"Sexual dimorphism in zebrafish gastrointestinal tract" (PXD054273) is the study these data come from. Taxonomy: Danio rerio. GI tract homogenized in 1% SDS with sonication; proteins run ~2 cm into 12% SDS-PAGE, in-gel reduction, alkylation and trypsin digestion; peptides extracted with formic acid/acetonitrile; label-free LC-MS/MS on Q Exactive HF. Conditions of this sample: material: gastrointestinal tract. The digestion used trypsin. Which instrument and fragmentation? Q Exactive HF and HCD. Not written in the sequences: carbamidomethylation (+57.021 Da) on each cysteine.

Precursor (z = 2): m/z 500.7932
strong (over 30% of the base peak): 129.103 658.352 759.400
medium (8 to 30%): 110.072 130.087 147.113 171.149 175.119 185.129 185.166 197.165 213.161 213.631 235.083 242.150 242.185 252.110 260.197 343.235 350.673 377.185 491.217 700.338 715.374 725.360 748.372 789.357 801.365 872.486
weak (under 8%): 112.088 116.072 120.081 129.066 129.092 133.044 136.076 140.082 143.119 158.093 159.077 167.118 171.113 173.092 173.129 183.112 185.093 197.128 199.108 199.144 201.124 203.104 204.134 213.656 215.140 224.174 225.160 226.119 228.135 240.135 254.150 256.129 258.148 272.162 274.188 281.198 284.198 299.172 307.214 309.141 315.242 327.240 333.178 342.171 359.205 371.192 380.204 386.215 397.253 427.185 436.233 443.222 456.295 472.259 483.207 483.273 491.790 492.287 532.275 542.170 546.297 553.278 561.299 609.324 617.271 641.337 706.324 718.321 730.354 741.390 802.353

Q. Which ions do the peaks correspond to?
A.
- 112.09: immonium R-NH3
- 158.09: y1-NH3
- 175.12: y1
- 224.17: b2-H2O
- 225.16: b2-NH3
- 242.19: b2
- 315.24: a3
- 343.24: b3
- 359.21: y3
- 380.20: y7 2+
- 443.22: y4-NH3
- 491.79: prec-H2O 2+
- 561.30: y5
- 658.35: y6
- 741.39: y7-H2O
- 759.40: y7
- 872.49: y8

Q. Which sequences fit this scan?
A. KITPTTPSR [0.99]

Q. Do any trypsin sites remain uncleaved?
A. The enzyme failed to cut after K1, giving a count of 1.